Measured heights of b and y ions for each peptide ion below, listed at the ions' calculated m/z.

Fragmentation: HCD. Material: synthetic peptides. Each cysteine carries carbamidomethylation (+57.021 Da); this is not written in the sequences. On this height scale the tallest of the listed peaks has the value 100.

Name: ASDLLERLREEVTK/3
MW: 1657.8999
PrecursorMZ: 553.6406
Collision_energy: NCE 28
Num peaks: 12
147.113 42 y1
159.076 9 b2
248.160 11 y2
274.103 6 b3
515.804 13 y8 2+
636.867 8 y10 2+
656.846 32 b11 2+
693.409 25 y11 2+
706.381 47 b12 2+
750.923 31 y12 2+
756.904 100 b13 2+
794.439 32 y13 2+

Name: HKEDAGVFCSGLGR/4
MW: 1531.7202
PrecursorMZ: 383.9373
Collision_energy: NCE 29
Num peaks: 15
175.119 51 y1
232.140 70 y2
266.161 3 b2
319.648 3 b6 2+
345.224 45 y3
369.182 61 b7 2+
402.246 94 y4
442.717 4 b8 2+
489.278 100 y5
510.231 4 b4
581.268 3 b5
638.289 43 b6
649.309 12 y6
737.358 41 b7
884.426 6 b8

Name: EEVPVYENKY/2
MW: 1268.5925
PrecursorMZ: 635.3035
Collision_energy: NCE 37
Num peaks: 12
182.081 6 y1
259.092 100 b2
310.176 17 y2
358.161 3 b3
424.219 16 y3
455.214 1 b4
456.727 8 y7 2+
553.262 10 y4
716.325 23 y5
815.393 7 y6
912.446 17 y7
1011.515 1 y8

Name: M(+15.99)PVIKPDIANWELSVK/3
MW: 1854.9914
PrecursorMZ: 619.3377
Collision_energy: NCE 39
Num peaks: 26
147.113 100 y1
245.095 47 b2
246.181 53 y2
333.213 100 y3
344.164 66 b3
381.213 4 y6 2+
399.215 12 b7 2+
446.297 96 y4
455.757 3 b8 2+
457.248 29 b4
491.276 3 b9 2+
548.297 4 b10 2+
575.340 72 y5
585.343 9 b5
636.335 11 y11 2+
700.383 14 y12 2+
761.419 61 y6
797.423 10 b7
875.462 56 y7
910.507 4 b8
946.499 43 y8
1059.583 10 y9
1095.587 9 b10
1174.610 9 y10
1271.663 36 y11
1399.758 3 y12

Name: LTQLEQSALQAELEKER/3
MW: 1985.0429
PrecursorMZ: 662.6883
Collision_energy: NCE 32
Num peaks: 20
175.119 93 y1
215.139 91 b2
304.162 24 y2
343.198 27 b3
558.306 29 y9 2+
561.299 23 y4
585.324 25 b5
637.341 58 y11 2+
674.383 45 y5
701.370 75 y12 2+
765.892 100 y13 2+
803.426 44 y6
822.434 88 y14 2+
874.463 80 y7
886.463 35 y15 2+
984.536 43 b9
1002.521 84 y8
1115.605 49 y9
1186.643 25 y10
1273.675 46 y11

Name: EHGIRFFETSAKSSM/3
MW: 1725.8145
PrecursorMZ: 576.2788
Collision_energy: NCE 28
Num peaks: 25
150.058 19 y1
237.090 14 y2
267.109 72 b2
324.122 6 y3
324.130 6 b3
356.171 3 y7 2+
444.230 4 b7 2+
452.217 7 y4
508.751 8 b8 2+
523.254 9 y5
559.275 8 b9 2+
602.791 3 b10 2+
610.286 13 y6
638.309 4 b11 2+
645.811 6 y11 2+
702.353 12 y12 2+
702.357 12 b12 2+
711.334 16 y7
730.864 100 y13 2+
740.384 4 b6
745.873 5 b13 2+
840.377 6 y8
887.452 3 b7
1016.495 4 b8
1275.612 2 b11

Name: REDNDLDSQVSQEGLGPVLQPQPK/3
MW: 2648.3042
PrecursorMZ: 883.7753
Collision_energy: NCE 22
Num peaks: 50
147.113 2 y1
235.142 1 y4 2+
244.166 27 y2
372.224 2 y3
401.178 2 b3
429.683 2 b7 2+
453.774 49 y8 2+
469.277 60 y4
473.199 3 b8 2+
482.285 27 y9 2+
537.228 11 b9 2+
538.827 7 y10 2+
567.338 9 y11 2+
586.763 19 b10 2+
597.336 20 y5
630.279 11 b11 2+
631.859 5 y12 2+
694.308 5 b12 2+
695.888 5 y13 2+
710.420 21 y6
739.404 7 y14 2+
743.332 10 b6
758.829 32 b13 2+
787.340 46 b14 2+
788.938 1 y15 2+
809.488 3 y7
843.882 29 b15 2+
858.359 17 b7
872.393 32 b16 2+
906.541 83 y8
920.919 2 b17 2+
945.391 6 b8
963.562 100 y9
970.453 10 b18 2+
1026.995 7 b19 2+
1073.449 20 b9
1076.646 9 y10
1091.025 11 b20 2+
1133.668 27 y11
1172.518 30 b10
1203.580 3 b22 2+
1259.550 8 b11
1262.710 10 y12
1387.608 4 b12
1390.769 3 y13
1477.801 7 y14
1516.651 5 b13
1573.672 5 b14
1686.757 7 b15
1743.778 6 b16

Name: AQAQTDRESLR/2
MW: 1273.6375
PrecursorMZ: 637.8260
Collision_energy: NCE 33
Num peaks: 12
175.119 81 y1
200.103 100 b2
271.140 28 b3
330.693 94 y5 2+
375.235 41 y3
388.206 20 y6 2+
504.278 19 y4
538.278 36 y9 2+
602.307 17 y10 2+
660.379 28 y5
900.417 23 b8
1100.533 37 b10